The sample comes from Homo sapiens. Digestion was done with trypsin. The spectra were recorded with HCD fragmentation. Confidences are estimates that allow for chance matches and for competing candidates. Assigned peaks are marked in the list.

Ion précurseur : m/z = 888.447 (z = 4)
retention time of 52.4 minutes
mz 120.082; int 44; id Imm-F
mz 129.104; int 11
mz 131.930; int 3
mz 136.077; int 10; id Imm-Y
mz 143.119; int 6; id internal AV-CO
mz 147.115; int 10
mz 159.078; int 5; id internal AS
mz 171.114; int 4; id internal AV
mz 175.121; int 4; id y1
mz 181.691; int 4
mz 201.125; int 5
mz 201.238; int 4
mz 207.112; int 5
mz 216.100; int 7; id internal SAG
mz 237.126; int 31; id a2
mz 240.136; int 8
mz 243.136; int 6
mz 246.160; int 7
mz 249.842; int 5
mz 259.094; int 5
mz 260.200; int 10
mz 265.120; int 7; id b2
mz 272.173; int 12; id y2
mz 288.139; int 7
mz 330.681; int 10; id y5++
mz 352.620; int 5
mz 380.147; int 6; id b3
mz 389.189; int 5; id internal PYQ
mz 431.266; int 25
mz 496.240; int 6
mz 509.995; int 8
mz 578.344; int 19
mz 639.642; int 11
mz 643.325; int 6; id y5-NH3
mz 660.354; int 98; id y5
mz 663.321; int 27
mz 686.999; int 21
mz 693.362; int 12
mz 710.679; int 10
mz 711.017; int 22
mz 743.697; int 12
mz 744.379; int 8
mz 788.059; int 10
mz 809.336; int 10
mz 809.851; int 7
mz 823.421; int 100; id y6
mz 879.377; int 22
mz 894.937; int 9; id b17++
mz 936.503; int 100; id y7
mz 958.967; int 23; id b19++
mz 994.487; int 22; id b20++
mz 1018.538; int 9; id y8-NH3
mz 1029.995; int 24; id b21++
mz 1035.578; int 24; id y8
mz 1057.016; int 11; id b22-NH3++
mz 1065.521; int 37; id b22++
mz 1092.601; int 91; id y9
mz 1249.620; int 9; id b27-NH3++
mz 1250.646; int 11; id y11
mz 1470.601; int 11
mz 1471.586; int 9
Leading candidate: TYDQGFVYYRPAGGGVGAGAAAVASAGVIYPYQPR via the M+1 peak
Reliability: fairly high, 90%
Chemical formula: C163H237N43O47
Calculated monoisotopic mass: 3548.7477 Da
Share of listed intensity explained: 68%
Bond coverage: 15 of 34
Residues whose order the peaks leave open: T1-Y2, Q4-G17, A18-G19, V23-A24, S25-A26, P31-Q33